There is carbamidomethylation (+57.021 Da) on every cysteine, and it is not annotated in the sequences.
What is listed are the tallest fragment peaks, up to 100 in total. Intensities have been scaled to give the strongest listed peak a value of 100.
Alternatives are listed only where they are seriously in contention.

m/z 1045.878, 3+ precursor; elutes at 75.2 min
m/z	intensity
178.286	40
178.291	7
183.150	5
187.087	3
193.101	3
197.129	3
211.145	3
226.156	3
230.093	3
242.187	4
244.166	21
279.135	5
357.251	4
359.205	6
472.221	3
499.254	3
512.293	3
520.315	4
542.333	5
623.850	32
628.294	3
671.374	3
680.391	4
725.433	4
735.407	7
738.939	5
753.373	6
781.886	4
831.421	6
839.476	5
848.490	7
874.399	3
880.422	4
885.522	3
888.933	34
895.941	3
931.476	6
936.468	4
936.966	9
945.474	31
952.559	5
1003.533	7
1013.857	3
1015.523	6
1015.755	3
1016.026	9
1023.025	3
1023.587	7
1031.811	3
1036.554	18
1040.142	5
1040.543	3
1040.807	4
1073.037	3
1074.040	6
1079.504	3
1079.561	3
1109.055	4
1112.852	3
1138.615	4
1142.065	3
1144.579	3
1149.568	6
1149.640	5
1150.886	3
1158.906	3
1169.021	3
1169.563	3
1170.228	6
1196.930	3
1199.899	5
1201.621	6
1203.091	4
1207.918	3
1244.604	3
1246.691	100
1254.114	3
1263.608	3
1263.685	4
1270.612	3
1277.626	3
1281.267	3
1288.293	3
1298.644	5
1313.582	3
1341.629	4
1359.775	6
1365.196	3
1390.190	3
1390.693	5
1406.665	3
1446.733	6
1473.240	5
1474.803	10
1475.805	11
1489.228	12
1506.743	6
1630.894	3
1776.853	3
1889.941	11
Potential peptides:
- IKNSVETM(ox)MVNLEGVDIPLGMISQYLPK (60%)
- IKNSVETMM(ox)VNLEGVDIPLGMISQYLPK (40%)
The site of the modification is ambiguous.
Source protein: D-tagatose-1,6-bisphosphate aldolase subunit GatZ (gatZ, P0C8J8) | Residues: 358-385 | Neutral mass: 3134.612 Da
Peak assignments (best match): 183.150 int. IP-CO, 211.145 int. IP, 226.156 y2-H2O, 242.187 b2, 244.166 y2, 357.251 y3, 359.205 y6-H2O 2+, 512.293 int. PLGMI, 520.315 y4, 542.333 b5, 623.850 y11 2+, 671.374 b6, 680.391 y12 2+, 735.407 y6, 753.373 b13 2+, 781.886 b14 2+, 831.421 b15 2+, 848.490 y7, 880.422 b16-NH3 2+, 888.933 b16 2+, 936.468 b17-H2O 2+, 936.966 b17-NH3 2+, 945.474 b17 2+, 1036.554 y9, 1144.579 b21 2+, 1149.568 b10, 1149.640 y10, 1246.691 y11, 1263.608 b11, 1359.775 y12, 1390.190 b25 2+, 1390.693 y25 2+, 1446.733 b26 2+, 1474.803 y13, 1475.805 y13 iso1, 1630.894 y15, 1776.853 b16, 1889.941 b17

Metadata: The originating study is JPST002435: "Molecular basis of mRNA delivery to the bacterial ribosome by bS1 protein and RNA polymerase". The analysed material came from Escherichia coli. Experimental condition: fraction: peptide SEC fraction 6. Protein digestion was performed with trypsin. Mass spectrometer Orbitrap Fusion Lumos, fragmentation HCD.